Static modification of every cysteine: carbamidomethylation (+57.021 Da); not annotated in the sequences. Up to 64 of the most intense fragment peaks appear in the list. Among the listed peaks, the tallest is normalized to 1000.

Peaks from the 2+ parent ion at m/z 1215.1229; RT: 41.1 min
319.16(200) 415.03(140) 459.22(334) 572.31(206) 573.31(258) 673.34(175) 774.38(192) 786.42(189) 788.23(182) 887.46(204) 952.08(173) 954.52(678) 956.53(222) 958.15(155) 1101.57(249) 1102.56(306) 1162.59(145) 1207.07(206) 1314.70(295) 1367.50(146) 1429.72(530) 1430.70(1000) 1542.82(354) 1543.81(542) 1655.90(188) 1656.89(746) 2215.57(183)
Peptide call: SVEPDFVLIDVNFPALK(+226.08)GDK
Certainty: 40%
Other contenders: none in contention
Neutral mass: 2428.231 Da
What each peak is: 319.16 (y3) | 459.22 (int. PDFV) | 572.31 (int. PDFVL) | 673.34 (y4) | 774.38 (b7) | 786.42 (y5) | 887.46 (b8) | 954.52 (y7) | 1101.57 (y8) | 1162.59 (y19-H2O++) | 1314.70 (y10) | 1429.72 (y11) | 1542.82 (y12) | 1655.90 (y13)

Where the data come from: The sample is from Myxococcus xanthus. Recorded for this sample: material: cells; treatment: biotin 100 µM and cephalexin 35 µg/ml; time: 4 h; medium: 1% CTT liquid medium; extract: streptavidin enrichment of biotinylated proteins, on-bead tryptic digest. Digestion of the proteins employed trypsin. Acquisition: HCD on Orbitrap Exploris 480.